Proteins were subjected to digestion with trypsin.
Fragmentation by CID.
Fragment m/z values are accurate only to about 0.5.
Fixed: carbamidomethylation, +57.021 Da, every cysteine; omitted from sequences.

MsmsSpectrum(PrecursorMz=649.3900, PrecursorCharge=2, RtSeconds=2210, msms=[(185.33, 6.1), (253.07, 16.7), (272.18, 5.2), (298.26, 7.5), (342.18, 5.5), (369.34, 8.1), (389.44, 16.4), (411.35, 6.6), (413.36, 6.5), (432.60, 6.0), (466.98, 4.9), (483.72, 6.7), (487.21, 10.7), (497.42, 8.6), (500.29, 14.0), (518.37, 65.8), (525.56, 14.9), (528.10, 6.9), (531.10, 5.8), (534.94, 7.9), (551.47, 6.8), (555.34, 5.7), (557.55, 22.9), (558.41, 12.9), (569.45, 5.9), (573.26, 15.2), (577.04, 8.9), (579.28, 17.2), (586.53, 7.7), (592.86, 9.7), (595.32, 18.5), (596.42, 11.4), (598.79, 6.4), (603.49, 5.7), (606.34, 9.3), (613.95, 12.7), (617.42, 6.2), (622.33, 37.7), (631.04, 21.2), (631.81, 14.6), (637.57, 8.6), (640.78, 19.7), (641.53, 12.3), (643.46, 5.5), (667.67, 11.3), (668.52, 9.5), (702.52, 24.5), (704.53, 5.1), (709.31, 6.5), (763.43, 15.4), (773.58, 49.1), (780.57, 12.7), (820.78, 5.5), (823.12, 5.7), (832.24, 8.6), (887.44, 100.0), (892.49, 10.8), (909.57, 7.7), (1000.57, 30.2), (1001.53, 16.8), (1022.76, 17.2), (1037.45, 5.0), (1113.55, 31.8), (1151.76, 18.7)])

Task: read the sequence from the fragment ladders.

Precursor at m/z 649.3900 and 2+, hence neutral mass 1296.765 Da.

Reading the y ions from the C-terminus, with water plus a proton (19.018) as the start:
y? 389.44: +370.42 = a stretch that the mass alone does not identify
y? 518.37: +128.93 = E
y? 702.52: +184.15 = a mass that would fit A + L/I, or P + S
y? 773.58: +71.06 = A
y? 887.44: +113.86 = N
y? 1000.57: +113.13 = L/I
y? 1113.55: +112.98 = L/I
What is left from the last y ion to MH+: 184.22 = a mass that would fit A + L/I, or P + S

b series (read from the N-terminus; start 1.007, a proton):
b2 185.33: +184.32 = a mass that would fit A + L/I, or P + S
b3 298.26: +112.93 = L/I
b4 411.35: +113.09 = L/I
b5 525.56: +114.21 = N
b7 667.67: +142.11 = a gap consistent with A + A
b8 780.57: +112.90 = L/I
b9 909.57: +129.00 = E
b10 1022.76: +113.19 = L/I
b11 1151.76: +129.00 = E
How far from the last b ion to MH+ minus water? 128.00 = K/Q

Across the two ladders, b 667.67 to the complement of y 702.52: 71.41 = A

These singly charged ions give only part of the sequence: <184.32>LLNAALELE(K/Q). L is written for L/I.

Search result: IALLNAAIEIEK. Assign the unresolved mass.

184.32 = IA (calculated 184.121)
The whole peptide comes to 1296.765 Da, against 1296.765 measured.

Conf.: 0.99
Peaks accounted for: 185.33 is b2 | 298.26 is b3 | 389.44 is y3 | 411.35 is b4 | 497.42 is a5 | 500.29 is y4-H2O | 518.37 is y4 | 525.56 is b5 | 557.55 is y10++ | 592.86 is y11++ | 640.78 is precursor-H2O++ | 667.67 is b7 | 702.52 is y6 | 763.43 is b8-NH3 | 773.58 is y7 | 780.57 is b8 | 887.44 is y8 | 892.49 is b9-NH3 | 909.57 is b9 | 1000.57 is y9 | 1001.53 is y9 isotope | 1022.76 is b10 | 1113.55 is y10 | 1151.76 is b11